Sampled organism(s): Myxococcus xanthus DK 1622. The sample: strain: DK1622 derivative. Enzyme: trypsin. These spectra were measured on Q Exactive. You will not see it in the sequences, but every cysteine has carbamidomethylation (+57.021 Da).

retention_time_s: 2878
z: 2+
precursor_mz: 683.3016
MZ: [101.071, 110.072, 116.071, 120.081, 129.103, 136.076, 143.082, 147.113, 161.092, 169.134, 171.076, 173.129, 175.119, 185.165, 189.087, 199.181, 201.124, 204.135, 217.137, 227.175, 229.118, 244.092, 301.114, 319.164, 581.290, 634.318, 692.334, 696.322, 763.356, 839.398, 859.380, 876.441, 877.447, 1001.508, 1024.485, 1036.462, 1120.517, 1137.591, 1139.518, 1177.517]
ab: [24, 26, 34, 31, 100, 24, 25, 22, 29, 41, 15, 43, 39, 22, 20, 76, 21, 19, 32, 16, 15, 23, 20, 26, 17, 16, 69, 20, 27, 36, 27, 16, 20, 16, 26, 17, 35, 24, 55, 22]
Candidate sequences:
1. STGGGFYDYVDGK	0.99
Elemental formula: C61H84N14O22
Calculated mass: 1364.5885 Da
Intensity explained: 31%
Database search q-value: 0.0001
Observed mass: 1364.589 Da
Residues the ladder does not order: S1-T2, G3-F6, Y9-V10
Peak identities: F immonium at 120.08; y1-H2O+ at 129.10; Y immonium at 136.08; y1+ at 147.11; a2+ at 161.09; b2-H2O+ at 171.08; b2+ at 189.09; y2+ at 204.14; y3+ at 319.16; y5+ at 581.29; y6+ at 696.32; y7+ at 859.38; y11+ at 1177.52